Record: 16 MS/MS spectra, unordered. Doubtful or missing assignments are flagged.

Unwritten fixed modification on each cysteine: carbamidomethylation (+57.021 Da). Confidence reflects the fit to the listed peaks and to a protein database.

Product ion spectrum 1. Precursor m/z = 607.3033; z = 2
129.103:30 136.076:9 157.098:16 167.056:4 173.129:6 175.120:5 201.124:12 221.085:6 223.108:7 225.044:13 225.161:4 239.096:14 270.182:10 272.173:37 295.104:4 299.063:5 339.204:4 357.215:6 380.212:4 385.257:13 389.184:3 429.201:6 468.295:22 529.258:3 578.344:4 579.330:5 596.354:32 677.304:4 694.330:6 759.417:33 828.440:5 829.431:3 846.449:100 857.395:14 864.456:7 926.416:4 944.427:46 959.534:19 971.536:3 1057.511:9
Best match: GVISYQT[+79.9663]LPR
Confidence in the match: 99%
Alternative assignments: n/a
Bonds covered: 7 of 9 | Precursor neutral mass: 1212.592 Da
Marked peaks:
846.45  y7-H3PO4
944.43  y7
272.17  y2
759.42  y6-H3PO4
596.35  y5-H3PO4
129.10  a2
468.30  y4-H3PO4
959.53  y8-H3PO4
157.10  b2
857.40  y6
385.26  y3
201.12  internal IS
270.18  b3
1057.51  y8
136.08  immonium Y
173.13  internal IS-CO
694.33  y5
429.20  y6++
357.22  b4
175.12  y1
295.10  internal T[+79.9663]L
339.20  b4-H2O
926.42  y7-H2O
677.30  y5-NH3
380.21  y6-H3PO4++
529.26  y8++

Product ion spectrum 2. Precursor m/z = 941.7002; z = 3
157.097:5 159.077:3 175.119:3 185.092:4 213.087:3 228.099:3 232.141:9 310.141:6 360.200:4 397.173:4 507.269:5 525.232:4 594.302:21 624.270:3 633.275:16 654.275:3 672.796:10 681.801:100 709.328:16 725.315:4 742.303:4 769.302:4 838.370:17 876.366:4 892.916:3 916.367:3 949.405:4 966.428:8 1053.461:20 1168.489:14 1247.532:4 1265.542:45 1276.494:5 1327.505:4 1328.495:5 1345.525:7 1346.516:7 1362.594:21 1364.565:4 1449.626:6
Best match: GTS[+79.9663]DSSSGNVSEGESPPDSQEDSFQGR
Confidence in the match: 25%
Alternative assignments: GTSDSSSGNVS[+79.9663]EGESPPDSQEDSFQGR, probability 20%; GTSDS[+79.9663]SSGNVSEGESPPDSQEDSFQGR, probability 15%; GTSDSS[+79.9663]SGNVSEGESPPDSQEDSFQGR, probability 15%
Precursor neutral mass: 2822.079 Da
Marked peaks, taking the likeliest candidate:
681.80  y12++
1265.54  y11
594.30  y5
1362.59  y12
1053.46  y9
838.37  y7
709.33  y6
633.28  y11++
1168.49  y10
672.80  y12-H2O++
232.14  y2
966.43  y8
310.14  internal PPD
1449.63  y13
157.10  internal SP-CO
507.27  y4
1276.49  b14-H3PO4
1247.53  y11-H2O
949.41  y8-NH3
360.20  y3
185.09  internal SP
397.17  internal SPPD
525.23  internal PPDSQ
725.32  y13++
175.12  y1
213.09  internal PD
228.10  b3-H3PO4
624.27  y11-H2O++
159.08  b2
654.28  internal PPDSQE

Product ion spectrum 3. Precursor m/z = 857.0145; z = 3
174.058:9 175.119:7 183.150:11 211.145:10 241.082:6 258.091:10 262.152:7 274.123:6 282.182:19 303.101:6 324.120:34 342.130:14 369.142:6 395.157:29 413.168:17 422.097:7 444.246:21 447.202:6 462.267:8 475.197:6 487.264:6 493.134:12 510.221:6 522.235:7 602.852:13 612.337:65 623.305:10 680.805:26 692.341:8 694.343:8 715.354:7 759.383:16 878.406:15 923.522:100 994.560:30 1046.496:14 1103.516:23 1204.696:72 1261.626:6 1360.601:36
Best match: unknown
Precursor neutral mass: 2568.022 Da

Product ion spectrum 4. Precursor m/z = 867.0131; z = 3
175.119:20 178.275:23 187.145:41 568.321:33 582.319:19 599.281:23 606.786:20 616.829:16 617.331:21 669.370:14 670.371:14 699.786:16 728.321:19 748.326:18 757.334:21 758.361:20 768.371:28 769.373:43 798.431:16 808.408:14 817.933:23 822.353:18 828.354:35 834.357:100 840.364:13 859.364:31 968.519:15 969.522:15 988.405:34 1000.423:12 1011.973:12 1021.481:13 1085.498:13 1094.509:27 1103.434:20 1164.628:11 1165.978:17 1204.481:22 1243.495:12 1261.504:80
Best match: GLSEDTRS[+79.9663]TSSHGTDEMESSSYR
Confidence in the match: 30%
Alternative assignments: GLSEDTRSTS[+79.9663]SHGTDEMESSSYR, probability 20%; GLSEDT[+79.9663]RSTSSHGTDEMESSSYR, probability 20%; GLSEDTRST[+79.9663]SSHGTDEMESSSYR, probability 15%
Precursor neutral mass: 2598.017 Da
Marked peaks, taking the likeliest candidate:
834.36  prec-H3PO4+++
1261.50  y11
988.41  y8
859.36  y7
599.28  y5
1204.48  y10
757.33  b15-H3PO4++
175.12  y1
1103.43  y9
728.32  y6
1165.98  y21-H3PO4++
699.79  y12++
1000.42  y18-H3PO4++
1243.50  y11-H2O

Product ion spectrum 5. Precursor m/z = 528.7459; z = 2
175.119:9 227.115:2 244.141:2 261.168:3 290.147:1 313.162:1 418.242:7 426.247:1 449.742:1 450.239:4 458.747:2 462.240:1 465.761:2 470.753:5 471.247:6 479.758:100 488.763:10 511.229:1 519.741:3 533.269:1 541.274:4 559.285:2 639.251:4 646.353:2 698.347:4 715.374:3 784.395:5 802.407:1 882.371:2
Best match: SRS[+79.9663]IDKDR
Confidence in the match: 98%
Alternative assignments: n/a
Bonds covered: 6 of 7 | Precursor neutral mass: 1055.477 Da
Marked peaks:
479.76  prec-H3PO4++
175.12  y1
418.24  y3
784.40  b7-H3PO4
541.27  b5-H3PO4
639.25  b5
715.37  y6-H3PO4
519.74  prec-H2O++
227.12  b2-NH3
244.14  b2
882.37  b7
646.35  y5
426.25  b4-H3PO4
290.15  y2
533.27  y4
313.16  b3-H3PO4

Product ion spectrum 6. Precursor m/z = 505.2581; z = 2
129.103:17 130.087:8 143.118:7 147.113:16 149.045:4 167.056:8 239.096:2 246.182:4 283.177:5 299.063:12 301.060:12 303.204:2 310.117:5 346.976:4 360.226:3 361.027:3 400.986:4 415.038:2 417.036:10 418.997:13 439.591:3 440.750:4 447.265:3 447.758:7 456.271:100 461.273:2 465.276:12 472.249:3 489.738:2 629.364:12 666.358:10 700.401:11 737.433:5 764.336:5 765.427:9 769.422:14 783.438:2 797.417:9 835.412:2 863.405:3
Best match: no reliable match
Precursor neutral mass: 1008.502 Da

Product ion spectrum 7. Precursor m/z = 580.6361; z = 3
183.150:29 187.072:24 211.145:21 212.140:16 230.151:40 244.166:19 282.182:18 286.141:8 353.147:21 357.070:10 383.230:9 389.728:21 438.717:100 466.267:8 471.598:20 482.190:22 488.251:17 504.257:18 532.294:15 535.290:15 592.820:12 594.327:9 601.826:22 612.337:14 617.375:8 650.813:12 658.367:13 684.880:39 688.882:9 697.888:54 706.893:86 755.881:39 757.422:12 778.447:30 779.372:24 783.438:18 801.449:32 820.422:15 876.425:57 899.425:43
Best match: unassigned
Precursor neutral mass: 1738.886 Da

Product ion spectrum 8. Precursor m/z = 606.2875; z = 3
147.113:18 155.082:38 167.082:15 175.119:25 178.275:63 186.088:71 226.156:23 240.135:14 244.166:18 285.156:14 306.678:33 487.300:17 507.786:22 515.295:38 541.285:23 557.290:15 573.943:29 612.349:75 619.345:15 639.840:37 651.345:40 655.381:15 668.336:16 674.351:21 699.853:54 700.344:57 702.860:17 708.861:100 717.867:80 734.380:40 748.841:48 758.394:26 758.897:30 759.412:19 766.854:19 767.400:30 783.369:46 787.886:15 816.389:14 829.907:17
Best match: ANVSS[+79.9663]PHREFPPATAR
Confidence in the match: 98%
Alternative assignments: n/a
Bonds covered: 7 of 15 | Precursor neutral mass: 1815.841 Da
Marked peaks:
717.87  y13-H3PO4++
612.35  y6
186.09  b2
515.30  y5
639.84  y11++
306.68  y6++
767.40  y14-H3PO4++
175.12  y1
674.35  y12-H3PO4++
766.85  y13++
759.41  y7
816.39  y14++
285.16  b3

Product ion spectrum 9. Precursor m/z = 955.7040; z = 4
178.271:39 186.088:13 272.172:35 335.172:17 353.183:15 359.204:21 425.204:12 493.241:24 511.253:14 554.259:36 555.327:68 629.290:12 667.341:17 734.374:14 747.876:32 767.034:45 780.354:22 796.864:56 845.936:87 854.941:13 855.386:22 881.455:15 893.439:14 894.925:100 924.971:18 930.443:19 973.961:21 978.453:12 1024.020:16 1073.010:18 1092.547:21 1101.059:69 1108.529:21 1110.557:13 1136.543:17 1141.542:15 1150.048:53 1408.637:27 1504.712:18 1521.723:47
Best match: unidentified
Precursor neutral mass: 3818.787 Da

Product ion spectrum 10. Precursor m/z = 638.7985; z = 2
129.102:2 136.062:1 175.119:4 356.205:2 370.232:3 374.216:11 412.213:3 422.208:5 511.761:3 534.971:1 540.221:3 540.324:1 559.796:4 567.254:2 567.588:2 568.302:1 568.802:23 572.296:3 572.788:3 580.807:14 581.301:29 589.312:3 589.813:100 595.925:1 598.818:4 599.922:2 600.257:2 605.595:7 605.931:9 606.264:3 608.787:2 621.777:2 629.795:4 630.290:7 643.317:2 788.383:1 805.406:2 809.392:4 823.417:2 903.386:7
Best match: unassigned
Precursor neutral mass: 1275.582 Da

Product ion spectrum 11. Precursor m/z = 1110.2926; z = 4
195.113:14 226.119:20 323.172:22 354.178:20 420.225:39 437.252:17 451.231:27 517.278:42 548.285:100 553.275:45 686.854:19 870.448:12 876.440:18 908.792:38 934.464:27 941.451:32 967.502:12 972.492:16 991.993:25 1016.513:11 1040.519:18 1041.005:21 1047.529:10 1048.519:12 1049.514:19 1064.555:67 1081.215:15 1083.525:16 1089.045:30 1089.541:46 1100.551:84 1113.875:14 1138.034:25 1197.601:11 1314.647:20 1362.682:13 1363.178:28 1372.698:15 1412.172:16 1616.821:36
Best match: not identified
Precursor neutral mass: 4437.141 Da

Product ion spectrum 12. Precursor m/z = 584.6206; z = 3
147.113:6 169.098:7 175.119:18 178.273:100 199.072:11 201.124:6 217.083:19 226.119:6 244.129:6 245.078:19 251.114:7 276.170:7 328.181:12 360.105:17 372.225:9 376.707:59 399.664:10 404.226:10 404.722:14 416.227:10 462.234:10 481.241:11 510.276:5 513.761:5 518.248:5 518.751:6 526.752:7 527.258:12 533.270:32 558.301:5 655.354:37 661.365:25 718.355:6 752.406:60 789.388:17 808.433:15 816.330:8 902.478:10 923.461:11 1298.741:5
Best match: APS[+79.9663]APPGTGALPPAAPSGR
Confidence in the match: 75%
Alternative assignments: APSAPPGT[+79.9663]GALPPAAPSGR, probability 20%
Precursor neutral mass: 1750.840 Da
Marked peaks, taking the likeliest candidate:
752.41  y8
376.71  y8++
655.35  y7
175.12  y1
789.39  b10-H3PO4
328.18  y7++
481.24  internal PPGTGA
416.23  y4
902.48  b11-H3PO4
816.33  b9
169.10  b2
718.36  b9-H3PO4
558.30  y6

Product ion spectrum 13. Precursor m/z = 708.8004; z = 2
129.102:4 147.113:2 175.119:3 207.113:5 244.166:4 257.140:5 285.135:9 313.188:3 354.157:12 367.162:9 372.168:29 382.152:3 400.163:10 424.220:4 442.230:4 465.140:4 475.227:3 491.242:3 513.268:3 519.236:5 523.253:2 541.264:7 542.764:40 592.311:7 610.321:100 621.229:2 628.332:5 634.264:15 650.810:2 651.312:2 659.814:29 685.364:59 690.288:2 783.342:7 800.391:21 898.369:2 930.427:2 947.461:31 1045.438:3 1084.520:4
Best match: SFHFDPLS[+79.9663]SGSR
Confidence in the match: 35%
Alternative assignments: SFHFDPLSS[+79.9663]GSR, probability 35%; SFHFDPLSSGS[+79.9663]R, probability 25%
Precursor neutral mass: 1415.586 Da
Marked peaks, taking the likeliest candidate:
685.36  y7-H3PO4
542.76  y10-H3PO4++
947.46  y9-H3PO4
372.17  b3
659.81  prec-H3PO4++
800.39  y8-H3PO4
634.26  b5
354.16  b3-H2O
400.16  internal HFD
285.14  internal FH
783.34  y7
207.11  a2
519.24  b4
257.14  internal FH-CO
1084.52  y10-H3PO4
1045.44  y9
475.23  y5-H3PO4
175.12  y1
491.24  a4
898.37  y8

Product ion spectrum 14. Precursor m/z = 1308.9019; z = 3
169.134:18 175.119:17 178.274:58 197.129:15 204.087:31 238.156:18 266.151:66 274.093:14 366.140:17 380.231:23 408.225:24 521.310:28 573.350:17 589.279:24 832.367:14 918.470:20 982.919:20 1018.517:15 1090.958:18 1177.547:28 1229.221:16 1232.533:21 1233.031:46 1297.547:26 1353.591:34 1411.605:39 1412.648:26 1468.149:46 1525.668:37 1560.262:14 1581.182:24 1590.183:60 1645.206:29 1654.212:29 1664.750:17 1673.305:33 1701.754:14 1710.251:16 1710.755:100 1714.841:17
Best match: not identified
Precursor neutral mass: 3923.684 Da

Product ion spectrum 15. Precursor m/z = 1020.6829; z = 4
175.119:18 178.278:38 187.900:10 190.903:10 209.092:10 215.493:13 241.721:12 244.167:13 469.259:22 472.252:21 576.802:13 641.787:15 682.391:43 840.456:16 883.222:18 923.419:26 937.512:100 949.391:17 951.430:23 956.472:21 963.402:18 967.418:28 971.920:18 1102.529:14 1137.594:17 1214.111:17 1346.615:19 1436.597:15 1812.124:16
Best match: not identified
Precursor neutral mass: 4078.702 Da

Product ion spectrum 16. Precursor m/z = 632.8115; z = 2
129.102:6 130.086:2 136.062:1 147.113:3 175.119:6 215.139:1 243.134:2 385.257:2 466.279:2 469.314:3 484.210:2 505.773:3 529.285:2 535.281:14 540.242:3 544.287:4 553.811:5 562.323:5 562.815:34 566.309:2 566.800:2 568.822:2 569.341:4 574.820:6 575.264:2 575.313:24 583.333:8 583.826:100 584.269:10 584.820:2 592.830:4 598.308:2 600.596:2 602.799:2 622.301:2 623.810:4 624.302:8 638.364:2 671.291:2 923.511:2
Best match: SRERS[+79.9663]PSPLR
Confidence in the match: 95%
Alternative assignments: n/a
Bonds covered: 4 of 9 | Precursor neutral mass: 1263.608 Da
Marked peaks:
583.83  prec-H3PO4++
624.30  prec-NH3++
175.12  y1
569.34  y5
623.81  prec-H2O++
385.26  y3
598.31  b5-H3PO4
638.36  y6-H3PO4
529.29  b4
923.51  y8-H3PO4

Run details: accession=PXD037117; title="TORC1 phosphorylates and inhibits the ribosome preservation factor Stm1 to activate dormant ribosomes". Organisms in this study: Saccharomyces cerevisiae and Homo sapiens. For these measurements the instrument was Orbitrap Fusion Lumos.